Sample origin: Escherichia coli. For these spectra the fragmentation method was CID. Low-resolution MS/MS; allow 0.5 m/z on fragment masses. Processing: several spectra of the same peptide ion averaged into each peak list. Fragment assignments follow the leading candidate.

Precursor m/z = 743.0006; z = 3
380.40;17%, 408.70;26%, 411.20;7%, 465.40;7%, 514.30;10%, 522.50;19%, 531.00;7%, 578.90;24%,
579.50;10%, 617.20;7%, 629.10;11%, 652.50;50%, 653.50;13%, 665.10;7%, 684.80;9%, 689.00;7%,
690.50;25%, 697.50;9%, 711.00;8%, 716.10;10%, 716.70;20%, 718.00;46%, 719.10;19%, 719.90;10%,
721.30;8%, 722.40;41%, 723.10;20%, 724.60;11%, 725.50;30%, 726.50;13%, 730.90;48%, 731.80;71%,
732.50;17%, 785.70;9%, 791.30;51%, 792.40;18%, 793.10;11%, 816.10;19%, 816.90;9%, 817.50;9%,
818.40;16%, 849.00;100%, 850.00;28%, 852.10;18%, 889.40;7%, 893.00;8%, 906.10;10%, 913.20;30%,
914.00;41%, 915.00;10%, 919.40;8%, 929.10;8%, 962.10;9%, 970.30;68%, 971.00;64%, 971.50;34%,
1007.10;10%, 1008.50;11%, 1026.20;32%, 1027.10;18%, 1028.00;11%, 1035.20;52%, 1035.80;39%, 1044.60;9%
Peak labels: [(411.20, "y4"), (408.70, "y8^2+"), (465.40, "y9^2+ +L"), (522.50, "y10^2+ +N"), (578.90, "y11^2+ +L"), (652.50, "y12^2+ +F"), (718.00, "y13^2+ +M"), (791.30, "y14^2+ +F"), (849.00, "y15^2+ +D"), (970.30, "y17^2+ +NE"), (1035.20, "y18^2+ +E"), (690.50, "y18^3+"), (793.10, "b7"), (697.50, "b12-H2O^2+"), (380.40, "y7^2+ or y11-H2O^3+")]
Matches:
1) GTENEDFMFLNLGPNHPSAH (0.99)
Cleavages seen: 11 of 19
Protein match: NADH-quinone oxidoreductase subunit C/D (nuoC, P33599)